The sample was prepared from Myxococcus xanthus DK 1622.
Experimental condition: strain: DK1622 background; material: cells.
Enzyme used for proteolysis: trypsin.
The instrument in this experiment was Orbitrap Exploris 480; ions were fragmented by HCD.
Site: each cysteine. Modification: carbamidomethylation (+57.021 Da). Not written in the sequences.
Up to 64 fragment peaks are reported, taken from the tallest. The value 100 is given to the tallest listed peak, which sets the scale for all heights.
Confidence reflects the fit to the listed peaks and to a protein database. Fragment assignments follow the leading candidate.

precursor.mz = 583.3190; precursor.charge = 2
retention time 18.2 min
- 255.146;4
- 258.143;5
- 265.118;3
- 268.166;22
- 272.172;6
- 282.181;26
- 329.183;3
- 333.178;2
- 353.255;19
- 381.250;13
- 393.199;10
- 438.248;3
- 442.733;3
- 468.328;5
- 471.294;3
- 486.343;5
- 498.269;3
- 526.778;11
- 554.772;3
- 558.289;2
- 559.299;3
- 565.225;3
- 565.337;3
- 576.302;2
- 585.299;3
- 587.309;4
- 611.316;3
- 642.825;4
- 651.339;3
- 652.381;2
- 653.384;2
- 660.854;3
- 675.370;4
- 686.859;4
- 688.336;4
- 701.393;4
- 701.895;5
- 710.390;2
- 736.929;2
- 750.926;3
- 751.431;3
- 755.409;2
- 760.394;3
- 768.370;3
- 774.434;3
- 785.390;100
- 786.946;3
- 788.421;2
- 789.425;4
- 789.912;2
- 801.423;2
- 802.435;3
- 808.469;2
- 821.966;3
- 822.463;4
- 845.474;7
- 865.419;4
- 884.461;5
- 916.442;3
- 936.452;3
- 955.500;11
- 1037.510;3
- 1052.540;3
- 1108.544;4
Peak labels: 688.336 y7, 785.390 y8 +P, 393.199 y8++, 884.461 y9 +V, 442.733 y9++, 955.500 y10 +A, 1052.540 y11 +P, 526.778 y11++, 282.181 b3 +LPA, 381.250 b4 +V, 768.370 y8-NH3, 760.394 b8-H2O, 353.255 a4, 268.166 int PAV
Assignment: LPAVPGNEGVGR
Conf.: fairly high
Modified residues: none | Calculated monoisotopic mass: 1164.6251 Da | Precursor mass error: -1.4 ppm | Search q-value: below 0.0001 | Protein: enoyl-[acyl-carrier-protein] reductase (MXAN_0845, Q1DE16) | Protein positions: 58-69 | Residues whose order the peaks leave open: G6-R12
Further peaks fit a co-eluting peptide: EVFAQDNVAVVKDGEK (3+), giving 333.178 y3, 576.302 y5, 675.370 y6, 774.434 y7, 845.474 y8